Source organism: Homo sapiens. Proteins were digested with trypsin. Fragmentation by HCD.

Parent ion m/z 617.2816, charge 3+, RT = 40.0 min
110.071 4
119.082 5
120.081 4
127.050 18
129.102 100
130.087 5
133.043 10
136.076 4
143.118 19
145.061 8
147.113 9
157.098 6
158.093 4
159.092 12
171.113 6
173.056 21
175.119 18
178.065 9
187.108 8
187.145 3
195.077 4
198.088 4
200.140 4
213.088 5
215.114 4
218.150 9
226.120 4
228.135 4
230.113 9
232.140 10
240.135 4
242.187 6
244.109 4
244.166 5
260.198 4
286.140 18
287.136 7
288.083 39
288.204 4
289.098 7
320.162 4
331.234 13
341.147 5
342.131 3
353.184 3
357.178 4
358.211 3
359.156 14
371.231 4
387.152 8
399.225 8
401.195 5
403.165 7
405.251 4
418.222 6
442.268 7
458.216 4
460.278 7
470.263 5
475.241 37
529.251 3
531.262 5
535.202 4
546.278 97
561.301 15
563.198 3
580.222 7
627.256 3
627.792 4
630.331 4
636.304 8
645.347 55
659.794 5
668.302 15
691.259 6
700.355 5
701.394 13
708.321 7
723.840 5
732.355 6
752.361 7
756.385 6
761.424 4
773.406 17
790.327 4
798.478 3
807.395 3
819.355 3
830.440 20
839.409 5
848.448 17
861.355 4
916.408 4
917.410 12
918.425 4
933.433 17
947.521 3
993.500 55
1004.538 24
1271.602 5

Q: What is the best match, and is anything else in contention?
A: GDDVKPGTM[Oxidation]C[Carbamidomethyl]QVAGWGR
Confidence: almost certain

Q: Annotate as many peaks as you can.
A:
  175.119 y1
  232.140 y2
  418.222 y3
  475.241 y4
  546.278 y5
  645.347 y6
  773.406 y7
  933.433 y8
  668.302 y12++
  732.355 y13++
  173.056 b2
  288.083 b3
  387.152 b4
  917.410 b9
  158.093 y1-NH3
  215.114 y2-NH3
  401.195 y3-NH3
  458.216 y4-NH3
  529.251 y5-NH3
  756.385 y7-NH3
  916.408 y8-NH3
  1271.602 y12-CH4SO
  636.304 y12-CH4SO++
  659.794 y12-NH3++
  723.840 y13-NH3++
  752.361 b8-H2O
  145.061 a2
  359.156 a4
  143.118 int(VA-CO)
  171.113 int(VA)
  200.140 int(QV-CO)
  228.135 int(QV)
  244.109 int(GW)
  289.098 int(C[Carbamidomethyl]Q)
  403.165 int(PGTM[Oxidation])
  535.202 int(M[Oxidation]C[Carbamidomethyl]QV)
  563.198 int(PGTM[Oxidation]C[Carbamidomethyl])
  691.259 int(PGTM[Oxidation]C[Carbamidomethyl]Q)
  133.043 imm C(cam)
  159.092 imm W